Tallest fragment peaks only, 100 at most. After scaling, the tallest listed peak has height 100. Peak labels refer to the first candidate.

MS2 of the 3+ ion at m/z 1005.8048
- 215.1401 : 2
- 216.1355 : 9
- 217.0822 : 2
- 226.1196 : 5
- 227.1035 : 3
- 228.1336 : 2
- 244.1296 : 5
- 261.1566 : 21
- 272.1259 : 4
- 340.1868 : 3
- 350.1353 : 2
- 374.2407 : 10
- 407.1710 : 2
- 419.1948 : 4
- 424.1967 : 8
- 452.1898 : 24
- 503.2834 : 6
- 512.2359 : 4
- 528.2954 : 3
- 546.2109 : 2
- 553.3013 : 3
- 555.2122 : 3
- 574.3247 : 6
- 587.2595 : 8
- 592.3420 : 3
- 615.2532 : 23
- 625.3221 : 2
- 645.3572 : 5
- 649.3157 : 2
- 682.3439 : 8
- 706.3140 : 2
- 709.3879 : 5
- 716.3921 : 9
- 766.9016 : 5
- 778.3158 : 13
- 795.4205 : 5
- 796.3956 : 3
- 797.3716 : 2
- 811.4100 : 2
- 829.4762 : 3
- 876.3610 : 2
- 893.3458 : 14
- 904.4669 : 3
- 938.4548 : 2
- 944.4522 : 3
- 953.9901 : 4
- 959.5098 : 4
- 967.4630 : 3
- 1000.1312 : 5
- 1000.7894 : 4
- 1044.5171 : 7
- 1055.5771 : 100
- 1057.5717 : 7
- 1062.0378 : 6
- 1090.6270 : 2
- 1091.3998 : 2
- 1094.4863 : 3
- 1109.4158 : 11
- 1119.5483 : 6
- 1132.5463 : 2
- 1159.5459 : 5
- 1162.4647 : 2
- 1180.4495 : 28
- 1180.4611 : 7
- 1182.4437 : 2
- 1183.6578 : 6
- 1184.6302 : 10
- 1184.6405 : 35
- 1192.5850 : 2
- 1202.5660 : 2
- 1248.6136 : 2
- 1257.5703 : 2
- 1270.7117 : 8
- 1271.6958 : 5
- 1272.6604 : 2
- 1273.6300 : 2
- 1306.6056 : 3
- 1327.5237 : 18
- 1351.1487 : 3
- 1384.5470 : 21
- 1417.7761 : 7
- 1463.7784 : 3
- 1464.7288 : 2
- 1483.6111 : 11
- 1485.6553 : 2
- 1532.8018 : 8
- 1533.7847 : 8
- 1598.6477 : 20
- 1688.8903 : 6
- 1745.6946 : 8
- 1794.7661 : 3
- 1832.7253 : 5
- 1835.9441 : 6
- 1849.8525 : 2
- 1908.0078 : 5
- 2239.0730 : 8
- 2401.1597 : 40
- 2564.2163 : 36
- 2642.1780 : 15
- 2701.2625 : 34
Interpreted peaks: 216.1355 (internal-SK), 217.0822 (internal-SE), 227.1035 (internal-PE), 228.1336 (internal-IN), 244.1296 (y2-NH3), 261.1566 (y2), 272.1259 (internal-GVD), 340.1868 (internal-PEI), 350.1353 (internal-DFS), 374.2407 (y3), 419.1948 (internal-FGVD), 424.1967 (a4), 452.1898 (b4), 503.2834 (y4), 528.2954 (y10++), 546.2109 (b9-H2O++), 553.3013 (internal-PEIAAA), 555.2122 (b9++), 574.3247 (y5), 587.2595 (a5), 592.3420 (y11++), 615.2532 (b5), 645.3572 (y6), 709.3879 (y13++), 716.3921 (y7), 766.9016 (y14++), 778.3158 (b6), 829.4762 (y8), 893.3458 (b7), 953.9901 (y18++), 967.4630 (y26+++), 1000.1312 (precursor-NH3+++), 1055.5771 (y10), 1062.0378 (y20++), 1091.3998 (b9-H2O), 1109.4158 (b9), 1119.5483 (y21++), 1180.4495 (b10), 1183.6578 (y11), 1192.5850 (y22-NH3++), 1270.7117 (y12), 1327.5237 (b11), 1351.1487 (y24++), 1384.5470 (b12), 1417.7761 (y13), 1483.6111 (b13), 1532.8018 (y14), 1598.6477 (b14), 1688.8903 (y16), 1745.6946 (b15), 1832.7253 (b16), 1835.9441 (y17), 2401.1597 (y22), 2564.2163 (y23), 2642.1780 (b24), 2701.2625 (y24)
Top hit: DAQHYYN[Deamidated]SEAFGVDFSKPEIAAAEINK
Chance of being right: 0.99
Elemental formula: C135H195N33O46
Monoisotopic mass: 3014.3934 Da
Precursor error: -0.3 ppm
Share of listed intensity explained: 77%
Cleavages seen: 22 of 26
Observed mass: 3014.393 Da

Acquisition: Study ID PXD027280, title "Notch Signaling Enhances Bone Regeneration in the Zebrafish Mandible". Species sampled: Danio rerio. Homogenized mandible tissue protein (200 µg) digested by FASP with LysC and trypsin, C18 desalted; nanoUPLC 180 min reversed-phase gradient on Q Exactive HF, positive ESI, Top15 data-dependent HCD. Recorded for this sample: material: regenerating mandible tissue. Digestion enzyme: trypsin. The experiment used Q Exactive HF as its mass spectrometer. Peaks come from MaxQuant's processed lists, in which most multiply charged fragments are given as 1+.